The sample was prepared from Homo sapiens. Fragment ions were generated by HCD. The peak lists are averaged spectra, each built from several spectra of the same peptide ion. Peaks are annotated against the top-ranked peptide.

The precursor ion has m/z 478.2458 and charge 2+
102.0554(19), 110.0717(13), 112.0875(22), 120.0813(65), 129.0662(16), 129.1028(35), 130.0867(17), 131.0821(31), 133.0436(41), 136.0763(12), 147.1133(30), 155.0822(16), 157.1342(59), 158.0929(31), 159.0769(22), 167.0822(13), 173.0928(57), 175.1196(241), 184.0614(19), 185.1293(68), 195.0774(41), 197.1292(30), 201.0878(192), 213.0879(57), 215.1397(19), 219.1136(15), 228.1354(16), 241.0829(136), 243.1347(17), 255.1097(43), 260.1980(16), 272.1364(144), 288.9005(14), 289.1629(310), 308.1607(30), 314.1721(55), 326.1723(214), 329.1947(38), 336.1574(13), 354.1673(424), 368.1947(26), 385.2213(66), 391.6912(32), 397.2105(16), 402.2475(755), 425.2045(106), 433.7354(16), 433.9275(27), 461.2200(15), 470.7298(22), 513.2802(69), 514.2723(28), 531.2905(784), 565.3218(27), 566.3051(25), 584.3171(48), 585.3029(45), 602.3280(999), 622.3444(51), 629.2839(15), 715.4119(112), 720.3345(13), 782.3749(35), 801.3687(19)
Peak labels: 102.0554 (immonium E) | 112.0875 (immonium R-NH3) | 157.1342 (internal IA-CO) | 158.0929 (y1-NH3) | 173.0928 (internal AE-CO) | 175.1196 (y1) | 185.1293 (internal IA) | 201.0878 (internal AE) | 213.0879 (a2) | 215.1397 (internal EI-CO) | 228.1354 (internal IN) | 241.0829 (b2) | 243.1347 (internal EI) | 272.1364 (y2-NH3) | 289.1629 (y2) | 314.1721 (internal EIA) | 326.1723 (a3) | 336.1574 (b3-H2O) | 354.1673 (b3) | 385.2213 (y3-NH3) | 397.2105 (a4) | 402.2475 (y3) | 425.2045 (b4) | 513.2802 (y4-H2O) | 531.2905 (y4) | 584.3171 (y5-H2O) | 585.3029 (y5-NH3) | 602.3280 (y5) | 715.4119 (y6)
Call: Q(pyro)EIAEINR
Reliability: 99%
Modifications: cyclisation to pyroglutamate on Q1
Molecular formula: C40H66N12O15
Residues whose order the peaks leave open: Q1-E2